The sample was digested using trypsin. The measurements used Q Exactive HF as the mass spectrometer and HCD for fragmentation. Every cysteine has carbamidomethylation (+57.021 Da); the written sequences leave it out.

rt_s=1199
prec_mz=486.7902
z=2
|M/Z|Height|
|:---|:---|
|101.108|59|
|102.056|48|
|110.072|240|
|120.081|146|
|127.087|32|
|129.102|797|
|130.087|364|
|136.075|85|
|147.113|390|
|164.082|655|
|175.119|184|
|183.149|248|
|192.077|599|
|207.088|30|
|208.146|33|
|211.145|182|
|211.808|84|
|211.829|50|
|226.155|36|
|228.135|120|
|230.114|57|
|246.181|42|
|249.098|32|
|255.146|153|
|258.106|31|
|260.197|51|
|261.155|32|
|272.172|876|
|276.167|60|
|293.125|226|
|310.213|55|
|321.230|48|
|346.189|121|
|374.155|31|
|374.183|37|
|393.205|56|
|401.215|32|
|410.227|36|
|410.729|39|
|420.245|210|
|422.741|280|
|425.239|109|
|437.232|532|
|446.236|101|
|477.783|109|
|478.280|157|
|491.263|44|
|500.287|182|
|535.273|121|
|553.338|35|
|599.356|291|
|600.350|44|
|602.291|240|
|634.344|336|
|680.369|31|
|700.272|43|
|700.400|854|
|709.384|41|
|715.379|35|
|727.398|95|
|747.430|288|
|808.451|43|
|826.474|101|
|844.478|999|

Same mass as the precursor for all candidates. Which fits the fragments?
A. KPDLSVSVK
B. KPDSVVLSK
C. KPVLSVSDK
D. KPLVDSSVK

Answer D: KPLVDSSVK.

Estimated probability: 0.99
Marked peaks: 101.11: a1 | 129.10: y1-H2O | 130.09: y1-NH3 | 147.11: y1 | 208.15: b2-H2O | 211.15: b4-NH3(2+) | 226.16: b2 | 246.18: y2 | 310.21: internal PLV | 321.23: b3-H2O | 420.25: y4 | 422.74: y8(2+) | 425.24: internal PLVD | 477.78: prec-H2O(2+) | 478.28: prec-NH3(2+) | 535.27: y5 | 553.34: b5 | 634.34: y6 | 709.38: b7-H2O | 727.40: b7 | 747.43: y7 | 808.45: b8-H2O | 826.47: b8 | 844.48: y8